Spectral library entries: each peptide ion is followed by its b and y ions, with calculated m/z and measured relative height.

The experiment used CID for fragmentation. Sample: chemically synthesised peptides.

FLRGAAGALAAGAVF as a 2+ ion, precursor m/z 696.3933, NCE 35
[
261.160 : 1 "b(2)"
265.155 : 7 "y(2)"
336.192 : 1 "y(3)"
337.193 : 1 "b(7)²⁺"
372.711 : 1 "b(8)²⁺"
393.213 : 2 "y(4)"
417.261 : 4 "b(3)"
429.253 : 1 "b(9)²⁺"
464.250 : 6 "y(5)"
464.772 : 6 "b(10)²⁺"
474.282 : 1 "b(4)"
500.290 : 6 "b(11)²⁺"
528.801 : 36 "b(12)²⁺"
535.287 : 5 "y(6)"
545.319 : 5 "b(5)"
564.320 : 95 "b(13)²⁺"
566.317 : 2 "y(13)²⁺"
613.854 : 100 "b(14)²⁺"
616.357 : 6 "b(6)"
622.859 : 2 "y(14)²⁺"
648.372 : 4 "y(7)"
673.378 : 5 "b(7)"
719.409 : 1 "y(8)"
744.415 : 6 "b(8)"
776.430 : 2 "y(9)"
847.467 : 2 "y(10)"
857.499 : 12 "b(9)"
918.504 : 1 "y(11)"
928.536 : 15 "b(10)"
975.526 : 2 "y(12)"
999.573 : 14 "b(11)"
1056.595 : 4 "b(12)"
1127.632 : 24 "b(13)"
1131.627 : 1 "y(13)"
1226.700 : 1 "b(14)"
1244.711 : 1 "y(14)"
]

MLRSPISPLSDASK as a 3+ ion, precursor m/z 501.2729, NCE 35
[
147.113 : 1 "y(1)"
153.095 : 1 "y(3)²⁺"
201.120 : 1 "b(3)²⁺"
210.608 : 1 "y(4)²⁺"
234.145 : 1 "y(2)"
244.636 : 1 "b(4)²⁺"
245.132 : 1 "b(2)"
254.124 : 1 "y(5)²⁺"
293.163 : 6 "b(5)²⁺"
305.182 : 4 "y(3)"
310.666 : 1 "y(6)²⁺"
349.705 : 17 "b(6)²⁺"
359.193 : 100 "y(7)²⁺"
393.221 : 26 "b(7)²⁺"
401.233 : 1 "b(3)"
402.709 : 52 "y(8)²⁺"
420.209 : 2 "y(4)"
441.747 : 8 "b(8)²⁺"
459.251 : 1 "y(9)²⁺"
488.265 : 2 "b(4)"
507.241 : 8 "y(5)"
541.805 : 2 "b(10)²⁺"
551.293 : 1 "y(11)²⁺"
585.318 : 1 "b(5)"
599.318 : 2 "b(11)²⁺"
620.325 : 10 "y(6)"
629.344 : 7 "y(12)²⁺"
634.837 : 1 "b(12)²⁺"
678.353 : 1 "b(13)²⁺"
685.886 : 8 "y(13)²⁺"
698.402 : 31 "b(6)"
717.378 : 40 "y(7)"
785.434 : 36 "b(7)"
804.410 : 19 "y(8)"
882.487 : 1 "b(8)"
917.494 : 1 "y(9)"
995.571 : 1 "b(9)"
]

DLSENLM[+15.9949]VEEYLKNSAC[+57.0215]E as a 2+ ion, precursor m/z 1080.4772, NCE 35
[
308.091 : 9 "y(2)"
316.150 : 1 "b(3)"
379.128 : 4 "y(3)"
445.193 : 2 "b(4)"
466.160 : 4 "y(4)"
557.248 : 2 "y(9)²⁺"
559.236 : 3 "b(5)"
580.203 : 13 "y(5)"
671.303 : 3 "y(11)²⁺"
672.320 : 12 "b(6)"
708.298 : 100 "y(6)"
801.363 : 10 "y(13)²⁺"
819.355 : 14 "b(7)"
821.382 : 47 "y(7)"
847.901 : 3 "b(14)²⁺"
858.384 : 4 "y(14)²⁺"
891.417 : 10 "b(15)²⁺"
918.424 : 32 "b(8)"
922.906 : 7 "y(15)²⁺"
926.935 : 14 "b(16)²⁺"
966.422 : 36 "y(16)²⁺"
984.445 : 52 "y(8)"
1006.951 : 49 "b(17)²⁺"
1047.466 : 26 "b(9)"
1113.488 : 38 "y(9)"
1176.509 : 19 "b(10)"
1242.531 : 55 "y(10)"
1339.572 : 25 "b(11)"
1341.599 : 29 "y(11)"
1452.656 : 51 "b(12)"
1488.635 : 24 "y(12)"
1580.751 : 10 "b(13)"
1601.719 : 9 "y(13)"
1694.794 : 9 "b(14)"
1715.761 : 6 "y(14)"
1781.826 : 15 "b(15)"
1844.804 : 1 "y(15)"
1852.863 : 49 "b(16)"
1931.836 : 1 "y(16)"
]

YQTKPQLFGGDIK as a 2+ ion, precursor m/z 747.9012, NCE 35
[
260.197 : 19 "y(2)"
292.129 : 11 "b(2)"
318.671 : 1 "y(6)²⁺"
373.695 : 3 "b(6)²⁺"
375.213 : 5 "y(7)²⁺"
375.224 : 5 "y(3)"
393.177 : 9 "b(3)"
430.237 : 3 "b(7)²⁺"
432.245 : 2 "y(4)"
439.243 : 3 "y(8)²⁺"
489.267 : 12 "y(5)"
521.272 : 2 "b(4)"
532.282 : 3 "b(9)²⁺"
602.340 : 14 "y(11)²⁺"
618.306 : 6 "b(11)²⁺"
618.325 : 6 "b(5)"
636.335 : 14 "y(6)"
666.370 : 9 "y(12)²⁺"
674.848 : 10 "b(12)²⁺"
859.467 : 7 "b(7)"
877.478 : 4 "y(8)"
974.531 : 100 "y(9)"
1006.536 : 4 "b(8)"
1063.557 : 1 "b(9)"
1102.625 : 10 "y(10)"
1120.579 : 2 "b(10)"
1203.673 : 24 "y(11)"
1235.605 : 43 "b(11)"
1331.732 : 1 "y(12)"
1348.690 : 7 "b(12)"
]

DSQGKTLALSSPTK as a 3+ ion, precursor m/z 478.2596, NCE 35
[
147.113 : 2 "y(1)"
173.110 : 1 "y(3)²⁺"
203.066 : 5 "b(2)"
248.160 : 1 "y(2)"
260.142 : 2 "y(5)²⁺"
309.148 : 1 "b(6)²⁺"
316.684 : 28 "y(6)²⁺"
331.125 : 2 "b(3)"
345.213 : 10 "y(3)"
352.203 : 26 "y(7)²⁺"
365.690 : 15 "b(7)²⁺"
388.146 : 3 "b(4)"
401.209 : 60 "b(8)²⁺"
408.745 : 3 "y(8)²⁺"
432.245 : 32 "y(4)"
457.751 : 88 "b(9)²⁺"
459.269 : 3 "y(9)²⁺"
501.267 : 30 "b(10)²⁺"
516.241 : 6 "b(5)"
519.277 : 100 "y(5)"
523.316 : 3 "y(10)²⁺"
544.783 : 3 "b(11)²⁺"
551.827 : 35 "y(11)²⁺"
593.309 : 2 "b(12)²⁺"
615.856 : 31 "y(12)²⁺"
617.289 : 13 "b(6)"
632.361 : 51 "y(6)"
643.833 : 4 "b(13)²⁺"
659.372 : 1 "y(13)²⁺"
703.398 : 24 "y(7)"
730.373 : 17 "b(7)"
801.410 : 26 "b(8)"
816.483 : 1 "y(8)"
914.494 : 2 "b(9)"
917.530 : 1 "y(9)"
1001.526 : 1 "b(10)"
1088.558 : 1 "b(11)"
]

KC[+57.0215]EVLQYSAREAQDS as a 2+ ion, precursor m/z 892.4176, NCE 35
[
289.133 : 2 "b(2)"
349.135 : 1 "y(3)"
418.175 : 2 "b(3)"
420.173 : 1 "y(4)"
504.745 : 1 "b(8)²⁺"
517.244 : 5 "b(4)"
549.215 : 1 "y(5)"
618.314 : 5 "b(10)²⁺"
630.328 : 8 "b(5)"
634.299 : 1 "y(11)²⁺"
682.835 : 4 "b(11)²⁺"
683.833 : 1 "y(12)²⁺"
705.316 : 9 "y(6)"
718.354 : 11 "b(12)²⁺"
748.355 : 1 "y(13)²⁺"
758.387 : 14 "b(6)"
776.353 : 14 "y(7)"
782.383 : 29 "b(13)²⁺"
828.370 : 5 "y(14)²⁺"
839.896 : 100 "b(14)²⁺"
863.385 : 28 "y(8)"
921.450 : 18 "b(7)"
1008.482 : 7 "b(8)"
1026.449 : 37 "y(9)"
1079.519 : 4 "b(9)"
1154.507 : 26 "y(10)"
1235.620 : 5 "b(10)"
1267.591 : 24 "y(11)"
1364.663 : 5 "b(11)"
1366.660 : 7 "y(12)"
1435.700 : 8 "b(12)"
1495.702 : 11 "y(13)"
1655.733 : 8 "y(14)"
]

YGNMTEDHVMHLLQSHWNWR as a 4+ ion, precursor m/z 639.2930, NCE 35
[
181.103 : 1 "y(2)²⁺"
221.092 : 5 "b(2)"
238.124 : 1 "y(3)²⁺"
331.164 : 1 "y(4)²⁺"
335.135 : 9 "b(3)"
338.495 : 1 "y(7)³⁺"
361.198 : 1 "y(2)"
376.190 : 1 "y(8)³⁺"
399.693 : 2 "y(5)²⁺"
413.884 : 1 "y(9)³⁺"
439.178 : 1 "b(11)³⁺"
443.209 : 1 "y(6)²⁺"
459.571 : 3 "y(10)³⁺"
466.175 : 4 "b(4)"
474.679 : 1 "b(8)²⁺"
475.241 : 4 "y(3)"
476.873 : 1 "b(12)³⁺"
503.251 : 2 "y(11)³⁺"
507.239 : 2 "y(7)²⁺"
514.567 : 1 "b(13)³⁺"
524.214 : 1 "b(9)²⁺"
536.273 : 3 "y(12)³⁺"
557.254 : 2 "b(14)³⁺"
563.781 : 8 "y(8)²⁺"
567.223 : 2 "b(5)"
586.264 : 3 "b(15)³⁺"
589.734 : 3 "b(10)²⁺"
620.302 : 21 "y(14)³⁺"
620.323 : 21 "y(9)²⁺"
658.263 : 5 "b(11)²⁺"
661.320 : 7 "y(4)"
663.316 : 14 "y(15)³⁺"
688.852 : 9 "y(10)²⁺"
696.999 : 72 "y(16)³⁺"
714.805 : 5 "b(12)²⁺"
740.679 : 62 "y(17)³⁺"
754.372 : 14 "y(11)²⁺"
798.379 : 100 "y(5)"
803.907 : 6 "y(12)²⁺"
811.293 : 2 "b(7)"
835.377 : 2 "b(14)²⁺"
872.436 : 2 "y(13)²⁺"
878.893 : 1 "b(15)²⁺"
885.411 : 3 "y(6)"
929.950 : 3 "y(14)²⁺"
947.422 : 1 "b(16)²⁺"
948.352 : 2 "b(8)"
994.471 : 2 "y(15)²⁺"
1013.470 : 1 "y(7)"
1040.462 : 1 "b(17)²⁺"
1044.995 : 3 "y(16)²⁺"
1047.420 : 1 "b(9)"
1097.483 : 1 "b(18)²⁺"
1110.515 : 1 "y(17)²⁺"
1126.554 : 1 "y(8)"
1178.460 : 1 "b(10)"
1190.523 : 1 "b(19)²⁺"
1239.638 : 1 "y(9)"
1541.688 : 1 "b(13)"
]

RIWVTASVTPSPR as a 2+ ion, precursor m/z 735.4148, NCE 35
[
270.192 : 2 "b(2)"
272.172 : 1 "y(2)"
328.690 : 1 "y(6)²⁺"
359.204 : 1 "y(3)"
364.216 : 1 "b(6)²⁺"
372.206 : 1 "y(7)²⁺"
407.725 : 1 "y(8)²⁺"
456.257 : 7 "y(4)"
456.272 : 7 "b(3)"
457.266 : 1 "b(8)²⁺"
458.248 : 2 "y(9)²⁺"
555.340 : 2 "b(4)"
556.317 : 2 "b(10)²⁺"
557.304 : 4 "y(5)"
599.833 : 3 "b(11)²⁺"
600.822 : 1 "y(11)²⁺"
648.359 : 4 "b(12)²⁺"
656.373 : 6 "y(6)"
656.388 : 6 "b(5)"
657.364 : 5 "y(12)²⁺"
727.425 : 100 "b(6)"
743.405 : 2 "y(7)"
814.442 : 5 "y(8)"
814.457 : 5 "b(7)"
913.525 : 5 "b(8)"
915.489 : 7 "y(9)"
1014.558 : 18 "y(10)"
1014.573 : 18 "b(9)"
1111.626 : 1 "b(10)"
1198.658 : 6 "b(11)"
1200.637 : 7 "y(11)"
1295.711 : 3 "b(12)"
1313.721 : 11 "y(12)"
]

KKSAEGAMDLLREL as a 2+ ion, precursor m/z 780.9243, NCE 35
[
257.197 : 8 "b(2)"
261.145 : 1 "y(2)"
344.229 : 2 "b(3)"
402.208 : 1 "b(8)²⁺"
415.266 : 5 "b(4)"
417.246 : 13 "y(3)"
445.244 : 1 "y(7)²⁺"
459.721 : 1 "b(9)²⁺"
509.273 : 2 "y(9)²⁺"
516.263 : 1 "b(10)²⁺"
530.330 : 13 "y(4)"
544.309 : 22 "b(5)"
601.330 : 6 "b(6)"
609.313 : 1 "y(11)²⁺"
643.414 : 83 "y(5)"
650.856 : 33 "b(12)²⁺"
652.829 : 5 "y(12)²⁺"
672.367 : 10 "b(7)"
715.377 : 67 "b(13)²⁺"
716.877 : 100 "y(13)²⁺"
758.441 : 25 "y(6)"
803.408 : 7 "b(8)"
889.481 : 22 "y(7)"
918.435 : 52 "b(9)"
960.518 : 10 "y(8)"
1017.540 : 64 "y(9)"
1031.519 : 7 "b(10)"
1144.603 : 10 "b(11)"
1146.582 : 23 "y(10)"
1217.620 : 23 "y(11)"
1300.704 : 1 "b(12)"
1304.651 : 78 "y(12)"
1429.747 : 1 "b(13)"
1432.746 : 5 "y(13)"
]

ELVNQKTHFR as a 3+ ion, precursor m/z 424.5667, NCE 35
[
175.119 : 3 "y(1)"
230.127 : 4 "y(3)²⁺"
243.134 : 16 "b(2)"
280.651 : 5 "y(4)²⁺"
322.187 : 6 "y(2)"
342.202 : 3 "b(3)"
344.698 : 18 "y(5)²⁺"
356.703 : 2 "b(6)²⁺"
407.227 : 11 "b(7)²⁺"
456.245 : 1 "b(4)"
459.246 : 6 "y(3)"
465.749 : 79 "y(7)²⁺"
475.756 : 1 "b(8)²⁺"
515.283 : 100 "y(8)²⁺"
560.294 : 4 "y(4)"
571.825 : 11 "y(9)²⁺"
584.304 : 2 "b(5)"
688.389 : 1 "y(5)"
712.399 : 1 "b(6)"
813.446 : 1 "b(7)"
]

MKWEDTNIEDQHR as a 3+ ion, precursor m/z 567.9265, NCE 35
[
175.119 : 2 "y(1)"
220.622 : 1 "y(3)²⁺"
260.143 : 6 "b(2)"
278.135 : 1 "y(4)²⁺"
288.136 : 1 "b(4)²⁺"
312.178 : 3 "y(2)"
342.657 : 2 "y(5)²⁺"
396.173 : 1 "b(6)²⁺"
399.199 : 3 "y(6)²⁺"
440.236 : 5 "y(3)"
446.222 : 4 "b(3)"
453.195 : 2 "b(7)²⁺"
456.220 : 2 "y(7)²⁺"
506.744 : 8 "y(8)²⁺"
509.737 : 1 "b(8)²⁺"
555.263 : 15 "y(4)"
574.258 : 1 "b(9)²⁺"
575.265 : 1 "b(4)"
628.779 : 7 "y(10)²⁺"
631.772 : 1 "b(10)²⁺"
684.306 : 20 "y(5)"
690.292 : 5 "b(5)"
721.818 : 100 "y(11)²⁺"
764.330 : 3 "b(12)²⁺"
785.866 : 11 "y(12)²⁺"
791.339 : 2 "b(6)"
797.390 : 4 "y(6)"
905.382 : 5 "b(7)"
911.433 : 1 "y(7)"
1012.481 : 1 "y(8)"
1018.466 : 1 "b(8)"
1127.508 : 1 "y(9)"
1147.509 : 1 "b(9)"
1256.550 : 1 "y(10)"
1262.536 : 1 "b(10)"
1390.594 : 1 "b(11)"
]